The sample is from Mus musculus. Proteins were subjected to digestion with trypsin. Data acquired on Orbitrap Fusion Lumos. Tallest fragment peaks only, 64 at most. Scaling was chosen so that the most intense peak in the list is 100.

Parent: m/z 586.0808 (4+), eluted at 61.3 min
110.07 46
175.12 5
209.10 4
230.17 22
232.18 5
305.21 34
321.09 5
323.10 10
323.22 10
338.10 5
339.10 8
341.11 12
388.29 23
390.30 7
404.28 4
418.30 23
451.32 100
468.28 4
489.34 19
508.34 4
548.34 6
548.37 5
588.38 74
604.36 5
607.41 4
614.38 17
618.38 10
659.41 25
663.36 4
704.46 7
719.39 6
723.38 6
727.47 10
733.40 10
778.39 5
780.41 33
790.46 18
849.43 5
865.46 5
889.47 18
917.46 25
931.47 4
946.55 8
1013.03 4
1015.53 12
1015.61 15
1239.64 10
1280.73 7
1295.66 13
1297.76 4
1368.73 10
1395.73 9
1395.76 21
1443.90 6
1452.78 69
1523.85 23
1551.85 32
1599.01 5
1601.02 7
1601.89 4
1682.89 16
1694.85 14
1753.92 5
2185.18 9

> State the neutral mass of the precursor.
2340.294 Da. Working: subtract the proton mass 1.00728 from the m/z, then multiply by 4.

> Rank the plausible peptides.
(+304.21)-LAEDDK(+304.21)DGVMAHK(+304.21), probability 99%

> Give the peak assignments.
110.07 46 imm(H)
175.12 5 unassigned
209.10 4 internal-AH
230.17 22 unassigned
232.18 5 unassigned
305.21 34 intact tag
321.09 5 unassigned
323.10 10 unassigned
323.22 10 unassigned
338.10 5 unassigned
339.10 8 unassigned
341.11 12 unassigned
388.29 23 unassigned
390.30 7 a1
404.28 4 unassigned
418.30 23 b1
451.32 100 y1
468.28 4 unassigned
489.34 19 b2
508.34 4 unassigned
548.34 6 internal-DK(+304.21)
548.37 5 unassigned
588.38 74 y2
604.36 5 unassigned
607.41 4 unassigned
614.38 17 unassigned
618.38 10 b3
659.41 25 y3
663.36 4 internal-DDK(+304.21)
704.46 7 unassigned
719.39 6 unassigned
723.38 6 unassigned
727.47 10 unassigned
733.40 10 b4
778.39 5 internal-DDK(+304.21)D
780.41 33 unassigned
790.46 18 y4
849.43 5 unassigned
865.46 5 unassigned
889.47 18 unassigned
917.46 25 unassigned
931.47 4 unassigned
946.55 8 y6
1013.03 4 unassigned
1015.53 12 unassigned
1015.61 15 unassigned
1239.64 10 unassigned
1280.73 7 b6
1295.66 13 unassigned
1297.76 4 unassigned
1368.73 10 unassigned
1395.73 9 unassigned
1395.76 21 b7
1443.90 6 unassigned
1452.78 69 b8
1523.85 23 a9
1551.85 32 b9
1599.01 5 unassigned
1601.02 7 unassigned
1601.89 4 unassigned
1682.89 16 b10
1694.85 14 unassigned
1753.92 5 b11
2185.18 9 unassigned

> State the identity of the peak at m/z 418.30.
The peak at m/z 418.30 is the ion b1, which here means the first residue (L), charge 1+.

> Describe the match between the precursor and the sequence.
The error is +0.5 ppm, given a calculated m/z of 586.0805.